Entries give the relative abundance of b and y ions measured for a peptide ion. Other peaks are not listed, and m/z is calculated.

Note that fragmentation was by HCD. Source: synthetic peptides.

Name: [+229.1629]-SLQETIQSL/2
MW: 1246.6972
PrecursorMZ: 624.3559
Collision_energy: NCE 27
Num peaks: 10
132.102 14 y1
219.134 58 y2
347.193 30 y3
430.286 5 b2
460.277 3 y4
558.345 18 b3
687.387 30 b4
788.435 88 b5
901.519 100 b6
1029.578 49 b7

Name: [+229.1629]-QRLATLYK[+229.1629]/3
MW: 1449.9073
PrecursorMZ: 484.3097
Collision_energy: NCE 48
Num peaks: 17
257.669 50 b2(2+)
314.211 5 b3(2+)
349.729 8 b4(2+)
358.229 55 b1
376.276 100 y1
400.253 18 b5(2+)
456.795 9 b6(2+)
514.330 12 b2
538.327 5 b7(2+)
539.339 90 y2
627.414 2 b3
652.423 20 y3
698.451 5 b4
753.471 9 y4
799.499 8 b5
824.508 5 y5
912.583 2 b6

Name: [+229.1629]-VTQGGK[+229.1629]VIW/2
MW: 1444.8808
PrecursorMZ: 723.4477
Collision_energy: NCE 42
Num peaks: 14
205.097 5 y1
329.239 87 b1
430.286 45 b2
515.326 100 b6(2+)
558.345 41 b3
564.861 61 b7(2+)
615.366 26 b4
621.403 30 b8(2+)
672.388 32 b5
774.508 9 y4
831.529 15 y5
888.550 29 y6
1016.609 16 y7
1117.657 33 y8

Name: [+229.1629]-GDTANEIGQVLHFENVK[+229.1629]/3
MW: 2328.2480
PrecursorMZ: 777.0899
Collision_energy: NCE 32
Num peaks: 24
376.276 33 y1
402.219 11 b2
475.344 11 y2
501.782 78 y6(2+)
558.324 17 y7(2+)
574.303 11 b4
589.387 33 y3
688.346 17 b5
700.398 17 y10(2+)
718.430 67 y4
732.886 56 b12(2+)
756.940 11 y11(2+)
806.420 22 b13(2+)
817.389 72 b6
865.498 100 y5
870.941 17 b14(2+)
927.963 11 b15(2+)
930.473 28 b7
964.526 6 y15(2+)
977.497 11 b16(2+)
987.494 22 b8
1002.557 61 y6
1214.621 28 b10
1327.706 33 b11